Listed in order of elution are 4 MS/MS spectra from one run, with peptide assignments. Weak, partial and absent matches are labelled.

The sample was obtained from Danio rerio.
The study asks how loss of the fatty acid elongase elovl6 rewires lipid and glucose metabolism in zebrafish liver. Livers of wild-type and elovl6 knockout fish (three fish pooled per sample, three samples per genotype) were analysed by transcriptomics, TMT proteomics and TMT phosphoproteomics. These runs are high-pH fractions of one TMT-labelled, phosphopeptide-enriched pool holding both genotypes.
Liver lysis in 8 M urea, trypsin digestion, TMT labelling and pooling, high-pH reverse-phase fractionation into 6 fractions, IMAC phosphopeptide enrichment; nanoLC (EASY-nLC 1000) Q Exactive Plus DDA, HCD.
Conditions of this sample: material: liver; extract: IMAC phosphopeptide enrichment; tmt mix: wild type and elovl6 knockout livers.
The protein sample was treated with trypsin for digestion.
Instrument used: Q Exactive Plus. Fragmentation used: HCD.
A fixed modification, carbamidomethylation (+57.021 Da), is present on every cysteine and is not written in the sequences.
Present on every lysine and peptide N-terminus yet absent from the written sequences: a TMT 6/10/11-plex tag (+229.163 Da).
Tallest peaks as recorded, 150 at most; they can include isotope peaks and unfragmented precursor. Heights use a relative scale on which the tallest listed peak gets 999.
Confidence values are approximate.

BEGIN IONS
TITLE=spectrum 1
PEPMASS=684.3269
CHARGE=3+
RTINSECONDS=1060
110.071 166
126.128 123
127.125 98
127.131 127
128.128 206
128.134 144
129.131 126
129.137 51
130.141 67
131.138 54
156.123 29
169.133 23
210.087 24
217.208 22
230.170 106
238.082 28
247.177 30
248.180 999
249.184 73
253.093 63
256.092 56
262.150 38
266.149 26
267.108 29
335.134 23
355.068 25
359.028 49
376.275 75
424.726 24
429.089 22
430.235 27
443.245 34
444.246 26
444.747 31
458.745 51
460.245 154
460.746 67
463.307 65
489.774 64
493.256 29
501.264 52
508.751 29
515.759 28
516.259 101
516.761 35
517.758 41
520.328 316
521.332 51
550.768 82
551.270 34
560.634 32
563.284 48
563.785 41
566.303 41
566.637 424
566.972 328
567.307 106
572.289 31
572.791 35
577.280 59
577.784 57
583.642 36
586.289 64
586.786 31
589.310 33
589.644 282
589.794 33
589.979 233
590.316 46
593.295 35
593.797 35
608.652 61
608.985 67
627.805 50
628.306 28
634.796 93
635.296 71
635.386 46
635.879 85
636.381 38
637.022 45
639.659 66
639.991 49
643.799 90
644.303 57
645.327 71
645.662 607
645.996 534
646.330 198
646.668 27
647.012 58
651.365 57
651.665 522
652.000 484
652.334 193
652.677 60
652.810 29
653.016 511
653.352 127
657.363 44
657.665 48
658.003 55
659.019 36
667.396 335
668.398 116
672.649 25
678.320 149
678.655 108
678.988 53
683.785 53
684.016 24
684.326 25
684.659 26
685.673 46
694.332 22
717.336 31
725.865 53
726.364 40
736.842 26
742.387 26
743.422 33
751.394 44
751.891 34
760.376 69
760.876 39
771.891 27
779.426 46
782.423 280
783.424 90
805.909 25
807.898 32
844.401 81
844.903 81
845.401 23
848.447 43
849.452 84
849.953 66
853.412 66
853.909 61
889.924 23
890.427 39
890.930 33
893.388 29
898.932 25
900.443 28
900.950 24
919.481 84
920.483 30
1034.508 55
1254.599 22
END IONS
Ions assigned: 376.275 y(1) +K | 463.307 y(2) +S | 520.328 y(3) +G | 667.396 y(4) +F | 782.423 y(5) +D | 919.481 y(6) +H | 460.245 y(6)(2+) | 593.295 y(8)(2+) +HE | 515.759 y(7)-H2O(2+) | 1254.599 y(9)-H3PO4 | 627.805 y(9)-H3PO4(2+) | 725.865 y(11)-H3PO4(2+) | 1034.508 b(8)-H3PO4 | 517.758 b(8)-H3PO4(2+) | 586.289 b(9)-H3PO4(2+) | 643.799 b(10)-H3PO4(2+) | 717.336 b(11)-H3PO4(2+) | 651.665 prec-H3PO4(3+) | 678.320 prec-H2O(3+) | 684.326 prec(3+) | 110.071 imm(H) | 230.170 intact tag | 126.128 tag reporter | 127.125 tag reporter | 127.131 tag reporter | 128.128 tag reporter | 128.134 tag reporter | 129.131 tag reporter | 129.137 tag reporter | 130.141 tag reporter | 131.138 tag reporter | 460.746 y(6)(2+) M+1 | 521.332 y(3) M+1 | 586.786 b(9)-H3PO4(2+) M+1 | 593.797 y(8)(2+) M+1 | 628.306 y(9)-H3PO4(2+) M+1 | 644.303 b(10)-H3PO4(2+) M+1 | 652.000 prec-H3PO4(3+) M+1 | 652.334 prec-H3PO4(3+) M+2 | 668.398 y(4) M+1 | 678.655 prec-H2O(3+) M+1 | 678.988 prec-H2O(3+) M+2 | 684.659 prec(3+) M+1 | 726.364 y(11)-H3PO4(2+) M+1 | 783.424 y(5) M+1 | 920.483 y(6) M+1
Rank 1: EGSPVS[Phospho]HEHDFGSK [0.95]
Elemental formula: C80[13C]8H134N21[15N]2O31P; Stretches of unproven order: E1-S6, H7-E8

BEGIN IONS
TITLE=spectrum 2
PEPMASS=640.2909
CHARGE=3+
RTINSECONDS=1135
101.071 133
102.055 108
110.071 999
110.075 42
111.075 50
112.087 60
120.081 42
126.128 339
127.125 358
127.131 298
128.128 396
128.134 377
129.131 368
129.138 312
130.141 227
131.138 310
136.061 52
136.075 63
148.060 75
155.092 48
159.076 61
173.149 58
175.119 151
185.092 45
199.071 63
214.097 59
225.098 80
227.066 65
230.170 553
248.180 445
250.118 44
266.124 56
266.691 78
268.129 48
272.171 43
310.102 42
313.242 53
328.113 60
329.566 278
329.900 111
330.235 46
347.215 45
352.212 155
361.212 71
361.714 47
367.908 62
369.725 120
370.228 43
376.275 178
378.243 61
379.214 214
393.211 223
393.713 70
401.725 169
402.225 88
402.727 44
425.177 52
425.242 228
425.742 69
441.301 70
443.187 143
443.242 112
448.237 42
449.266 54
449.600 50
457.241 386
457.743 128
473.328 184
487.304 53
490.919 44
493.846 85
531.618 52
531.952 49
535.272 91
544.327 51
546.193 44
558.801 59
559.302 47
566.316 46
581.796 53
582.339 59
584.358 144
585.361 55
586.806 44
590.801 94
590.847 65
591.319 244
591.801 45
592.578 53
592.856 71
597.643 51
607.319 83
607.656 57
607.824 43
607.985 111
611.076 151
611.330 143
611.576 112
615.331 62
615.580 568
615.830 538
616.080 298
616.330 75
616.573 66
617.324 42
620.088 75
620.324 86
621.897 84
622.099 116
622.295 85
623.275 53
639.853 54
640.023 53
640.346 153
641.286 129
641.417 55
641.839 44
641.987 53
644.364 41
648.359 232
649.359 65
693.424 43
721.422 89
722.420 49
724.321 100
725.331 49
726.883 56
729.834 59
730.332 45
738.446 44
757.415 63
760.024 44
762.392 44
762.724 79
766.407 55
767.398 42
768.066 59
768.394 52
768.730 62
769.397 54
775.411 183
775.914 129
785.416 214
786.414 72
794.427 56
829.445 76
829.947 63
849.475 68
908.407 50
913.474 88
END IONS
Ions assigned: 148.060 y(1) +E | 443.187 y(4) +HSA | 535.272 b(3) +TM[Oxidation]G | 648.359 b(4) +L | 785.416 b(5) +H | 393.211 b(5)(2+) | 913.474 b(6) +Q | 457.241 b(6)(2+) | 425.177 y(4)-H2O | 623.275 y(6)-H2O | 724.321 y(7)-H3PO4 | 908.407 y(9)-H3PO4 | 584.358 b(4)-CH4SO | 721.422 b(5)-CH4SO | 767.398 b(5)-H2O | 849.475 b(6)-CH4SO | 448.237 b(6)-H2O(2+) | 590.801 b(9)-H3PO4(2+) | 729.834 b(11)-H2O(2+) | 757.415 a(5) | 101.071 imm(Q) | 102.055 imm(E) | 110.071 imm(H) | 230.170 intact tag | 126.128 tag reporter | 127.125 tag reporter | 127.131 tag reporter | 128.128 tag reporter | 128.134 tag reporter | 129.131 tag reporter | 129.138 tag reporter | 130.141 tag reporter | 131.138 tag reporter | 111.075 imm(H) M+1 | 393.713 b(5)(2+) M+1 | 457.743 b(6)(2+) M+1 | 585.361 b(4)-CH4SO M+1 | 649.359 b(4) M+1 | 722.420 b(5)-CH4SO M+1 | 730.332 b(11)-H2O(2+) M+1 | 786.414 b(5) M+1
Rank 1: TM[Oxidation]GLHQPST[Phospho]PTHSAE [0.75]; or TM[Oxidation]GLHQPS[Phospho]TPTHSAE [0.20]

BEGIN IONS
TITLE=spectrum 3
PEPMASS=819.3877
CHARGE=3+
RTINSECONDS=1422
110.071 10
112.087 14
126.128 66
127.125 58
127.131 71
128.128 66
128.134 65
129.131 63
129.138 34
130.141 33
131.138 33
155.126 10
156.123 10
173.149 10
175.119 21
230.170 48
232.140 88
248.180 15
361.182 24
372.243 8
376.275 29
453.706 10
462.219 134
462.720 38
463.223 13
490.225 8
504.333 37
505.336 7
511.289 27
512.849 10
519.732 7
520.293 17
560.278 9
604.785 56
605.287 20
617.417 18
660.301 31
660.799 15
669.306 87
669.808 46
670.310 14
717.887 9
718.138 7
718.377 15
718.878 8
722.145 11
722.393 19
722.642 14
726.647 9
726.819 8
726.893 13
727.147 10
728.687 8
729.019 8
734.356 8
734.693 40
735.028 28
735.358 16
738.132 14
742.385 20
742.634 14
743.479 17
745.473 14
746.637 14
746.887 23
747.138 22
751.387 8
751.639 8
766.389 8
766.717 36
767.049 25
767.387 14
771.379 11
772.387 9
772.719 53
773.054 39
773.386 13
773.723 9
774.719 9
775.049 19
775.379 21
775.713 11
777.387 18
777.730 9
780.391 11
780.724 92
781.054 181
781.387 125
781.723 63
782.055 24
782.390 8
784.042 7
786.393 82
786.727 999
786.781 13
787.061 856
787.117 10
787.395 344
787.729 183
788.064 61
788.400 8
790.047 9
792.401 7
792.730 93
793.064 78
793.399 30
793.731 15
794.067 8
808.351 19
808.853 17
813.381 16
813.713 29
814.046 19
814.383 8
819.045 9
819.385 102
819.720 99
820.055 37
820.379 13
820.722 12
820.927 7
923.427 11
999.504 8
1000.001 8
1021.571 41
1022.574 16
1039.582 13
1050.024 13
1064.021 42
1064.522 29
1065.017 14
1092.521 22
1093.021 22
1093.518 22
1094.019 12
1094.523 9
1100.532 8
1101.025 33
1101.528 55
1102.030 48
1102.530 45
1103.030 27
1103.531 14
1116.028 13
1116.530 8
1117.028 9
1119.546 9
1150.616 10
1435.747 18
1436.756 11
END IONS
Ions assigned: 175.119 y(1) +R | 232.140 y(2) +G | 361.182 y(3) +E | 490.225 y(4) +E | 923.427 y(7) +NYR | 462.219 y(7)(2+) | 519.732 y(8)(2+) +D | 604.785 y(10)(2+) +GL | 669.306 y(11)(2+) +E | 726.819 y(12)(2+) +D | 808.351 y(13)(2+) +Y | 1119.546 b(5) | 560.278 b(5)(2+) | 453.706 y(7)-NH3(2+) | 660.301 y(11)-H2O(2+) | 743.479 b(3)-H3PO4 | 372.243 b(3)-H3PO4(2+) | 1021.571 b(5)-H3PO4 | 1101.528 b(5)-H2O | 511.289 b(5)-H3PO4(2+) | 1150.616 b(6)-H3PO4 | 1435.747 b(9)-H3PO4 | 718.377 b(9)-H3PO4(2+) | 999.504 b(13)-H3PO4(2+) | 1064.021 b(14)-H3PO4(2+) | 786.727 prec-H3PO4(3+) | 813.381 prec-H2O(3+) | 813.713 prec-NH3(3+) | 819.385 prec(3+) | 112.087 imm(R-NH3) | 230.170 intact tag | 126.128 tag reporter | 127.125 tag reporter | 127.131 tag reporter | 128.128 tag reporter | 128.134 tag reporter | 129.131 tag reporter | 129.138 tag reporter | 130.141 tag reporter | 131.138 tag reporter | 462.720 y(7)(2+) M+1 | 463.223 y(7)(2+) M+2 | 605.287 y(10)(2+) M+1 | 660.799 y(11)-H2O(2+) M+1 | 669.808 y(11)(2+) M+1 | 670.310 y(11)(2+) M+2 | 718.878 b(9)-H3PO4(2+) M+1 | 787.061 prec-H3PO4(3+) M+1 | 787.395 prec-H3PO4(3+) M+2 | 787.729 prec-H3PO4(3+) M+3 | 808.853 y(13)(2+) M+1 | 814.046 prec-NH3(3+) M+1 | 814.383 prec-NH3(3+) M+2 | 819.720 prec(3+) M+1 | 820.055 prec(3+) M+2 | 1000.001 b(13)-H3PO4(2+) M+1 | 1022.574 b(5)-H3PO4 M+1 | 1064.522 b(14)-H3PO4(2+) M+1 | 1065.017 b(14)-H3PO4(2+) M+2 | 1102.530 b(5)-H2O M+1 | 1103.531 b(5)-H2O M+2 | 1436.756 b(9)-H3PO4 M+1
Rank 1: S[Phospho]KSYDEGLDNYREEGR [0.45]; or SKS[Phospho]YDEGLDNYREEGR [0.40]

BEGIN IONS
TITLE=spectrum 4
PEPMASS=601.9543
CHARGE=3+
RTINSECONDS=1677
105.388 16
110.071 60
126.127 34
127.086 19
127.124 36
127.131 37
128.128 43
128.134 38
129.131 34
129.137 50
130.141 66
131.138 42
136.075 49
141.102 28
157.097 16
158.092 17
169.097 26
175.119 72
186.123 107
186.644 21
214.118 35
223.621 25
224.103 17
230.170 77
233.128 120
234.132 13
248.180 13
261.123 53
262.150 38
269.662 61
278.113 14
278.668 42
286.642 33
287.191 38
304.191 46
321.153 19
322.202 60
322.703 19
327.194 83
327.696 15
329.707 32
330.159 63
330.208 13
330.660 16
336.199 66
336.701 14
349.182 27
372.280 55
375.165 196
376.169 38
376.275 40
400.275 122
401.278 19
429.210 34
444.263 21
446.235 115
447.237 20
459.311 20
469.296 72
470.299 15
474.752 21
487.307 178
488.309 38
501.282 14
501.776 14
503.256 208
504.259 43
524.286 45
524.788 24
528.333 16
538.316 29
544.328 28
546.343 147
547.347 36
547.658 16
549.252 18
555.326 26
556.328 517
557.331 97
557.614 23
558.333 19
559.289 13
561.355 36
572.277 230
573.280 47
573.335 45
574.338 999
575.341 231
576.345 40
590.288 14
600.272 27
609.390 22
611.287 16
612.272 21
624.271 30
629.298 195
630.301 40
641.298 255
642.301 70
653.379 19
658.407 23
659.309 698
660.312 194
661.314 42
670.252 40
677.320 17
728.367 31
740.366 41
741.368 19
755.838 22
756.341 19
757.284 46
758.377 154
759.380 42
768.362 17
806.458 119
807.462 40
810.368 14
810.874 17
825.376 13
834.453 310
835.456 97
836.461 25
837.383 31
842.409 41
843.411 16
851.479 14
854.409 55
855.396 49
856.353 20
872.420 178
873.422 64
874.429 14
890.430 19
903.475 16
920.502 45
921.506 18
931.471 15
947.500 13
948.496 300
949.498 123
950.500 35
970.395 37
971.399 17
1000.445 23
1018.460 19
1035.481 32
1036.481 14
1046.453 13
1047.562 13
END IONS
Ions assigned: 175.119 y(1) +R | 262.150 y(2) +S | 349.182 y(3) +S | 446.235 y(4) +P | 223.621 y(4)(2+) | 503.256 y(5) +G | 670.252 y(6) +S[Phospho] | 757.284 y(7) +S | 856.353 y(8) +V | 970.395 y(9) +N | 287.191 b(1) +G | 400.275 b(2) +I | 487.307 b(3) +S | 574.338 b(4) +S | 834.453 b(6) +PY | 948.496 b(7) +N | 1047.562 b(8) +V | 158.092 y(1)-NH3 | 429.210 y(4)-NH3 | 572.277 y(6)-H3PO4 | 286.642 y(6)-H3PO4(2+) | 659.309 y(7)-H3PO4 | 330.159 y(7)-H3PO4(2+) | 758.377 y(8)-H3PO4 | 872.420 y(9)-H3PO4 | 1035.481 y(10)-H3PO4 | 469.296 b(3)-H2O | 556.328 b(4)-H2O | 653.379 b(5)-H2O | 931.471 b(7)-NH3 | 372.280 a(2) | 459.311 a(3) | 546.343 a(4) | 806.458 a(6) | 920.502 a(7) | 186.123 int NV-CO | 214.118 int NV | 233.128 int PY-CO | 261.123 int PY | 278.113 int YN | 375.165 int PYN | 136.075 imm(Y) | 230.170 intact tag | 126.127 tag reporter | 127.124 tag reporter | 127.131 tag reporter | 128.128 tag reporter | 128.134 tag reporter | 129.131 tag reporter | 129.137 tag reporter | 130.141 tag reporter | 131.138 tag reporter | 234.132 int PY-CO M+1 | 330.660 y(7)-H3PO4(2+) M+1 | 376.169 int PYN M+1 | 401.278 b(2) M+1 | 447.237 y(4) M+1 | 470.299 b(3)-H2O M+1 | 488.309 b(3) M+1 | 504.259 y(5) M+1 | 547.347 a(4) M+1 | 557.331 b(4)-H2O M+1 | 558.333 b(4)-H2O M+2 | 573.280 y(6)-H3PO4 M+1 | 575.341 b(4) M+1 | 576.345 b(4) M+2 | 660.312 y(7)-H3PO4 M+1 | 661.314 y(7)-H3PO4 M+2 | 759.380 y(8)-H3PO4 M+1 | 807.462 a(6) M+1 | 835.456 b(6) M+1 | 836.461 b(6) M+2 | 873.422 y(9)-H3PO4 M+1 | 874.429 y(9)-H3PO4 M+2 | 921.506 a(7) M+1 | 949.498 b(7) M+1 | 950.500 b(7) M+2 | 971.399 y(9) M+1 | 1036.481 y(10)-H3PO4 M+1
Rank 1: GISSPYNVSS[Phospho]GPSSR [0.98]
Elemental formula: C70[13C]4H120N20[15N]O29P; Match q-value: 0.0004; Stretches of unproven order: P5-Y6